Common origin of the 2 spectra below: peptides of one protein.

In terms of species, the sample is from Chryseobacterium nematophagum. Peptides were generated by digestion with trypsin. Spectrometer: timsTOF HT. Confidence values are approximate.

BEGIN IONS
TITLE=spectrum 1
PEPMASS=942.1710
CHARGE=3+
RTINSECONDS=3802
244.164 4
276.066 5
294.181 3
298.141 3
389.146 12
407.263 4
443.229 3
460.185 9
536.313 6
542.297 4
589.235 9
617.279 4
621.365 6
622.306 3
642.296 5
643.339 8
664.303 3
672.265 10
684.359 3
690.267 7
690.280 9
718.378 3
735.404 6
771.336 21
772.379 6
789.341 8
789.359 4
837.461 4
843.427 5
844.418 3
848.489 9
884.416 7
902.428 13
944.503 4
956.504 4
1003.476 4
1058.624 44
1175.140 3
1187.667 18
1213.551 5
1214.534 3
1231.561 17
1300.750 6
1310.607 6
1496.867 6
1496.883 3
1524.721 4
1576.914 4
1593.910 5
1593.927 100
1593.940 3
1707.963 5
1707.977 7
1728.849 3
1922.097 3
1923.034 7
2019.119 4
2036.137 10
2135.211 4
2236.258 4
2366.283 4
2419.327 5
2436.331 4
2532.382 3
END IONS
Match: DC[Carbamidomethyl]LAETVITNNPPVIEPLINYTIPK (very strong, 99%)
Assignments: {"y14": 1593.927, "y9": 1058.624, "b7-H2O": 771.336, "y10": 1187.667, "b11": 1231.561, "b8": 902.428, "b3": 389.146, "b6-H2O": 672.265, "y18": 2036.137, "y7": 848.489, "b6": 690.280, "b4": 460.185, "b5": 589.235, "b7": 789.341, "y17": 1923.034, "b8-H2O": 884.416, "y5": 621.365, "y11": 1300.750, "y13": 1496.867, "y6": 735.404, "b12-H2O": 1310.607, "y15": 1707.963, "b11-H2O": 1213.551, "y22-NH3": 2419.327, "b2": 276.066, "y18-NH3": 2019.119, "y14-NH3": 1576.914, "y20": 2236.258, "b14": 1524.721, "int PPVI": 407.263, "b9": 1003.476, "y19": 2135.211, "y22": 2436.331, "y2": 244.164, "b11-NH3": 1214.534, "y6-NH3": 718.378, "int PPV": 294.181, "y23-NH3": 2532.382}

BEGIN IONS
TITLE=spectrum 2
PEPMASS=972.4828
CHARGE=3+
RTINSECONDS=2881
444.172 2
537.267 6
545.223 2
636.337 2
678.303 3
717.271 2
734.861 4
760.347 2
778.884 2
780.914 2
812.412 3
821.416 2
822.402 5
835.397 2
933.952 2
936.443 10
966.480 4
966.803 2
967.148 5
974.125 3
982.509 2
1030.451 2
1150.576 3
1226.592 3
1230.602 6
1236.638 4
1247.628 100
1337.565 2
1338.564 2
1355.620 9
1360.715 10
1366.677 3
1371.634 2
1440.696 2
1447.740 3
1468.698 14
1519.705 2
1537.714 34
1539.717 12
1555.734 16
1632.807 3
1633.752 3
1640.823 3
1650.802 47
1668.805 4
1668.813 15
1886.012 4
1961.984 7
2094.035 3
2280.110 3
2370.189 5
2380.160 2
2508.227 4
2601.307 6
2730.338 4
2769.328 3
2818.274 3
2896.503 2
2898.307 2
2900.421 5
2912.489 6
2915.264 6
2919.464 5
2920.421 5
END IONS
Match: NAEETGDNAKPVEISLPTLNGEVENFK (very strong, 99%)
Assignments: {"y11": 1247.628, "b16-H2O": 1650.802, "b15-H2O": 1537.714, "b15": 1555.734, "b14": 1468.698, "y12": 1360.715, "y8": 936.443, "b13": 1355.620, "b19-H2O": 1961.984, "y24": 2601.307, "y11-NH3": 1230.602, "y4": 537.267, "y7": 822.402, "b16": 1668.805, "y23^2": 1236.638, "precursor-H2O^3": 966.480, "b14^2": 734.861, "y25": 2730.338, "b24": 2508.227, "y17": 1886.012, "y13": 1447.740, "a16": 1640.823, "b20": 2094.035, "y10": 1150.576, "b13^2": 678.303, "b26": 2769.328, "b22": 2280.110, "y5": 636.337, "b10": 1030.451, "precursor-NH3^3": 966.803, "y14^2": 780.914, "b4": 444.172, "a14": 1440.696, "b5": 545.223, "b18^2": 933.952, "b13-NH3": 1338.564, "b7": 717.271}

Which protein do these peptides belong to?
T9SS C-terminal target domain-containing protein (D1632_17435, A0A3M7L7U5).

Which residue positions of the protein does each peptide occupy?
NAEETGDNAKPVEISLPTLNGEVENFK (50-76), DCLAETVITNNPPVIEPLINYTIPK (405-429).

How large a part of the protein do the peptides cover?
They cover 52 of 965 residues (5%).